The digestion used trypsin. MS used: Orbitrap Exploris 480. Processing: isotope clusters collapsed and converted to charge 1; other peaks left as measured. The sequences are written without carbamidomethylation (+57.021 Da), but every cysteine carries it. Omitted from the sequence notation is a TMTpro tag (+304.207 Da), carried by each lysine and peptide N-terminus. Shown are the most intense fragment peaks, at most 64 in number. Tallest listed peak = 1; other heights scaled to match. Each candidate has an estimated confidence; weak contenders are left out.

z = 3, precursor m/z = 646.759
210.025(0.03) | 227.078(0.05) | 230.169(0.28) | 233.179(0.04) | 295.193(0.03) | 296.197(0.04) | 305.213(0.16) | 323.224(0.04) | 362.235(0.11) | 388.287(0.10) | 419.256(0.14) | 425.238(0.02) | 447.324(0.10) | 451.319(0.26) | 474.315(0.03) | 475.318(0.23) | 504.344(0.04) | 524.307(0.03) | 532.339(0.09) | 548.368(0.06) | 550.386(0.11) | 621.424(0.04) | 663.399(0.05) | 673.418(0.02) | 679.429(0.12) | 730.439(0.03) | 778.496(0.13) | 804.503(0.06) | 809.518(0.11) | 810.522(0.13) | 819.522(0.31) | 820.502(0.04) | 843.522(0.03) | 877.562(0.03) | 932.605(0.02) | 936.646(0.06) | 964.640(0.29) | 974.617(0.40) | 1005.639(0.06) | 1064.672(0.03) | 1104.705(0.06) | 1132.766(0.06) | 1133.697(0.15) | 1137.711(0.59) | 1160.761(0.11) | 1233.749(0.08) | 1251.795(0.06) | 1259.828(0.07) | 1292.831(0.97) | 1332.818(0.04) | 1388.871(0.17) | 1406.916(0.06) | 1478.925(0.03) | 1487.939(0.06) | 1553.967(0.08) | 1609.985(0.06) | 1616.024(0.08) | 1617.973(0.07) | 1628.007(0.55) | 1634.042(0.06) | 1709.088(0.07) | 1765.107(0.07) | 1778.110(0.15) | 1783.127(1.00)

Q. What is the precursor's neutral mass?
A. 1937.255 Da = 3 × (m/z − 1.00728).

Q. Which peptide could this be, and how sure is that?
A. NIKPVVEVK, secure, 99%

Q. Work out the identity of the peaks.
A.
internal-PVV: 296.197
whole tag: 305.213
b1: 419.256
internal-PVVE: 425.238
y1: 451.319
b3-NH3^2: 474.315
a2: 504.344
internal-PVVEV: 524.307
b2: 532.339
y2: 550.386
y3: 679.429
y4: 778.496
y5: 877.562
a3: 936.646
b3: 964.640
y6: 974.617
a5: 1132.766
b5: 1160.761
b6: 1259.828
b7: 1388.871
y7: 1406.916
b8: 1487.939

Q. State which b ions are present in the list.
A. b1, b2, b3, b5, b6, b7 and b8.

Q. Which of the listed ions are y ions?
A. y1, y2, y3, y4, y5, y6 and y7.